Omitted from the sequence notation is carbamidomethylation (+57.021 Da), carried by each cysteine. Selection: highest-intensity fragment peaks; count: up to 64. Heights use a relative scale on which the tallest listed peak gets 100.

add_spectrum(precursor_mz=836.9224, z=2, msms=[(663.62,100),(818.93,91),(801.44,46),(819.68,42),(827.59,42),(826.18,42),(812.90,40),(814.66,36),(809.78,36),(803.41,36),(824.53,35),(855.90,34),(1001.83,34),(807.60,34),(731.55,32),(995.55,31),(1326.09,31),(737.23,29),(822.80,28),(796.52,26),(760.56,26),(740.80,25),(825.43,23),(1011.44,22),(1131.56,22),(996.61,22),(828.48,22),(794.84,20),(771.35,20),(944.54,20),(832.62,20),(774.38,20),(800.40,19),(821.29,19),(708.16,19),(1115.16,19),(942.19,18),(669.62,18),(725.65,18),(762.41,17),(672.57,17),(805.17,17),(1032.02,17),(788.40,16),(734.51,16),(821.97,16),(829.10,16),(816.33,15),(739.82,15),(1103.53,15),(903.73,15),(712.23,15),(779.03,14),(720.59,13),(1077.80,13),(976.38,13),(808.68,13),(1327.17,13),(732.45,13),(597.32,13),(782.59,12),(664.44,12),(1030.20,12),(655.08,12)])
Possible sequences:
  EAM[+15.9949]PGGIAAQDLLGTGR 0.35
Measured neutral mass: 1671.830 Da
Matched peaks:
- y14(2+), 663.62
- b7, 672.57
- b8-H2O, 725.65
- y7, 731.55
- y7+i, 732.45
- y15(2+), 737.23
- b9-H2O, 796.52
- b9, 814.66
- y10, 1001.83
- y14, 1326.09
- y14+i, 1327.17

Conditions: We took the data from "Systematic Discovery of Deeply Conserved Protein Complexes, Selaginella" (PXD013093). The sample was prepared from Selaginella moellendorffii. Sample details: run type: fraction series; material: green tissue; extract: native protein extract, size exclusion chromatography; fraction: SEC fraction 33. The peptides come from proteins digested with trypsin. The instrument was Orbitrap Fusion Lumos. Fragments were measured at unit resolution, so match them within 0.5 m/z.